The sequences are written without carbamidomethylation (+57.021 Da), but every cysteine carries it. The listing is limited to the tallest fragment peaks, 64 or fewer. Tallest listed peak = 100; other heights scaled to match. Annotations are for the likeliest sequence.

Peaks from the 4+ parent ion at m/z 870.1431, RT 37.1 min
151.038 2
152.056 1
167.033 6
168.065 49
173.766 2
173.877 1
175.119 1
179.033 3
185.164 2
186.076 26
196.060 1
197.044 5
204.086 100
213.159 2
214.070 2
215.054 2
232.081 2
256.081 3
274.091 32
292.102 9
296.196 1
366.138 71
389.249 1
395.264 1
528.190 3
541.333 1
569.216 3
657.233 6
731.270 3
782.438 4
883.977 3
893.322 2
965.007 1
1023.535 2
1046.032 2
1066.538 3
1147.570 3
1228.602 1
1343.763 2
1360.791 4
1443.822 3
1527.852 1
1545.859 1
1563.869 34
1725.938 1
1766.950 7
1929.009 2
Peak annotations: y1 (175.12), y3 (389.25), b2 (213.16), b5 (541.33), b3-H2O (296.20), b4-H2O (395.26), a2 (185.16), oxonium HexNAc-2H2O (168.07), oxonium HexNAc-H2O (186.08), oxonium HexNAc (204.09), oxonium NeuAc-H2O (274.09), oxonium NeuAc (292.10), oxonium HexHexNAc (366.14), oxonium Hex2HexNAc (528.19), oxonium HexHexNAcNeuAc (657.23), Y1²⁺ (782.44), Y2²⁺ (883.98), Y3²⁺ (965.01), Y4²⁺ (1046.03), Y0 (1360.79), Y1 (1563.87), Y2 (1766.95), Y3 (1929.01)
ID: VITVQVAN[Glycan:HexNAc5Hex5NeuAc1]FTLR [0.90]
Mass error: -0.2 ppm

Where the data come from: Proteolytic enzyme: trypsin. Precursors were fragmented using HCD.